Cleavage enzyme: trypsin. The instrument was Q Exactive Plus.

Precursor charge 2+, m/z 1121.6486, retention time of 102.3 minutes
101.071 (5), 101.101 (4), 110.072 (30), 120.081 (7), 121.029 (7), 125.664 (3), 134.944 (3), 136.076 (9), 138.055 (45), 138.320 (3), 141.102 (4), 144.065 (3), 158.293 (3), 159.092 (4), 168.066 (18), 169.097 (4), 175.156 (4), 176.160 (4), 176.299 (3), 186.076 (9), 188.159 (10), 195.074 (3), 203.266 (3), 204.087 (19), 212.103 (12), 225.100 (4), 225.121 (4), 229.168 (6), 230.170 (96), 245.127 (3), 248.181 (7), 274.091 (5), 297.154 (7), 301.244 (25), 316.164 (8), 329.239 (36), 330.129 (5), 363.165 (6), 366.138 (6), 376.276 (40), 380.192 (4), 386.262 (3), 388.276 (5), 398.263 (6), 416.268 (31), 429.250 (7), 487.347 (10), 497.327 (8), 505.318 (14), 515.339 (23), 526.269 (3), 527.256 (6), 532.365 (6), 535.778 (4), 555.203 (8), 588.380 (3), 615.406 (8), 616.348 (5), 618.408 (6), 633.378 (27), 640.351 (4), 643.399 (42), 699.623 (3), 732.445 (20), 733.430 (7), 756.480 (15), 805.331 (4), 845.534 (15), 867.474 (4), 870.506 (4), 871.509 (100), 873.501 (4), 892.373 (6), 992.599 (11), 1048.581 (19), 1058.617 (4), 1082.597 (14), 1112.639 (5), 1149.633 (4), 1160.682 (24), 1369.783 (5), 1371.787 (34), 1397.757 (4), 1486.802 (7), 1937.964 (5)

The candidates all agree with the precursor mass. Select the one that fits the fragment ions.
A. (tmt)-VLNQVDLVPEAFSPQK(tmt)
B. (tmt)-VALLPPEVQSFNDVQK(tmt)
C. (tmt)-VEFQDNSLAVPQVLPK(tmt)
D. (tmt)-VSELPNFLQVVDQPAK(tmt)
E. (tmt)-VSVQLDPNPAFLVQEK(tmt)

E

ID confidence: 0.99
Peak labels: 101.071 imm(Q), 120.081 imm(F), 141.102 int. PA-CO, 169.097 int. PA, 212.103 int. PN, 230.170 whole tag, 301.244 a1, 316.164 int. PAF, 329.239 b1, 376.276 y1, 380.192 int. PNPA, 388.276 a2, 398.263 b2-H2O, 416.268 b2, 429.250 int. PAFL, 487.347 a3, 497.327 b3-H2O, 505.318 y2, 515.339 b3, 615.406 a4, 616.348 y3-NH3, 633.378 y3, 643.399 b4, 732.445 y4, 756.480 b5, 845.534 y5, 871.509 b6, 992.599 y6, 1082.597 b8, 1112.639 p-H2O++, 1160.682 y8, 1371.787 y10, 1397.757 b11, 1486.802 y11